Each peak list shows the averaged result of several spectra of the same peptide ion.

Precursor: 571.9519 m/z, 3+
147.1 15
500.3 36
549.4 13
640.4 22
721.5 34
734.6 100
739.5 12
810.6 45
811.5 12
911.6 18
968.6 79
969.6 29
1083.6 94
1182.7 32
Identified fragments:
* 810.6 = y7
* 911.6 = y8 +T
* 968.6 = y9 +G
* 1083.6 = y10 +D
* 1182.7 = y11 +V
* 734.6 = y14 2+ +PGM
* 811.5 = y7 isotope
* 969.6 = y9 isotope
Best candidate: M[Oxidation]VPGMVDGTVTAVHQR, 0.75; or MVPGM[Oxidation]VDGTVTAVHQR, 0.15
The fragments leave the site open.

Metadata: Organism(s): Zea mays. Fragmentation technique: HCD. The fragment scans are low resolution (about ±0.5 m/z).